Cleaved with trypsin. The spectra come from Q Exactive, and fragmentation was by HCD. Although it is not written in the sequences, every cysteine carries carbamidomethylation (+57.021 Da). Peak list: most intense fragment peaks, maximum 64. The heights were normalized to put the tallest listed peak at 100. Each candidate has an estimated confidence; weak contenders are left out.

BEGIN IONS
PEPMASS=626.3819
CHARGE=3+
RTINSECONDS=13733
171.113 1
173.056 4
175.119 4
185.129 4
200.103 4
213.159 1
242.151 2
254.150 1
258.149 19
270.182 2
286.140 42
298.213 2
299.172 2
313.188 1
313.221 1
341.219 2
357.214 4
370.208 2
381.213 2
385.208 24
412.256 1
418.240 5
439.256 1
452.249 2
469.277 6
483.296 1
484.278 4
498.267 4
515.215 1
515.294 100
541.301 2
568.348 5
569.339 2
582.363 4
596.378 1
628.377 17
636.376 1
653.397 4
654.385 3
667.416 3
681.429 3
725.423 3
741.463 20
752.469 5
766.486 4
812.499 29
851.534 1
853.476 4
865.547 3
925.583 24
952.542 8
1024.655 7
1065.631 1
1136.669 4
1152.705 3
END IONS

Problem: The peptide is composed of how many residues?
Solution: The peptide is 19 residues long.

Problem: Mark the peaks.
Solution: y1 (175.119) | y4 (418.240) | y5 (515.294) | y5++ (258.149) | y6 (628.377) | y7 (741.463) | y8 (812.499) | y9 (925.583) | y10 (1024.655) | y11 (1152.705) | b2 (173.056) | b3 (286.140) | b4 (385.208) | b5 (484.278) | b6 (541.301) | b7 (654.385) | b8 (725.423) | b9 (853.476) | b10 (952.542) | b11 (1065.631) | b12 (1136.669) | y5-NH3 (498.267) | y11-NH3++ (568.348) | b7-H2O (636.376) | a4 (357.214) | internal GL (171.113) | internal LA (185.129) | internal AQ (200.103) | internal LV (213.159) | internal GLA (242.151) | internal PGV (254.150) | internal GLV (270.182) | internal LAL (298.213) | internal AQV (299.172) | internal LAQ (313.188) | internal QVL (341.219) | internal GLAQ (370.208) | internal LAQV (412.256)

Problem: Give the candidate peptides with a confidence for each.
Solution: DGLVVGLAQVLALIPGVSR
How sure: very high, 99%
Alternative assignments: -

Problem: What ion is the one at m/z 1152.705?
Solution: The peak at m/z 1152.705 is y11: the last 11 residues (QVLALIPGVSR), charge 1+.

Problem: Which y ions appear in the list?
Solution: y1, y4, y5, y6, y7, y8, y9, y10 and y11.